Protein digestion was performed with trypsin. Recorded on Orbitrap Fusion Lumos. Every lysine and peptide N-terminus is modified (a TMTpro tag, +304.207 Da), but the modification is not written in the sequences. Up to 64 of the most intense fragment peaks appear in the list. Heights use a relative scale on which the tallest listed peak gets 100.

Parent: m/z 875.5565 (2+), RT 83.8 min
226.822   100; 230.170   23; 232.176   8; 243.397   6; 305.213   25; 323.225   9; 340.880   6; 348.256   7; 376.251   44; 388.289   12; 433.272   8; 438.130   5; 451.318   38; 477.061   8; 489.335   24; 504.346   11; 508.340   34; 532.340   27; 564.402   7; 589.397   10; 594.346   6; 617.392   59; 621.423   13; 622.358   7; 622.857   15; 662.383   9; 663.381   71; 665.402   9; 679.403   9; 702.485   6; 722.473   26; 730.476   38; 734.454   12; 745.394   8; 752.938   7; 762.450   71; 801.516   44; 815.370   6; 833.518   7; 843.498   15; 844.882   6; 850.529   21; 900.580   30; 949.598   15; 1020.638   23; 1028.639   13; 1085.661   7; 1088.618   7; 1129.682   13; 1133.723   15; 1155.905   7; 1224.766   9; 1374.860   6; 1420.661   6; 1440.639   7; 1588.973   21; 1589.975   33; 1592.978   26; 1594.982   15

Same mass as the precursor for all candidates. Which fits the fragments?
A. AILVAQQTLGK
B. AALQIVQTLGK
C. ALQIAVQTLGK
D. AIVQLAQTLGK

It is C, ALQIAVQTLGK. Counting the matched b and y ions gives 11 for A, 12 for B, 17 for C and 11 for D.

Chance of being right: 99%
Annotation: 617.392 b3, 801.516 b5, 376.251 b1, 451.318 y1, 730.476 b4, 508.340 y2, 900.580 b6, 722.473 y4, 305.213 cleaved tag, 489.335 b2, 1020.638 y7, 850.529 y5, 949.598 y6, 1133.723 y8, 621.423 y3, 1028.639 b7, 1129.682 b8, 589.397 a3, 1224.766 b9-H2O, 348.256 a1, 702.485 a4, 1374.860 y10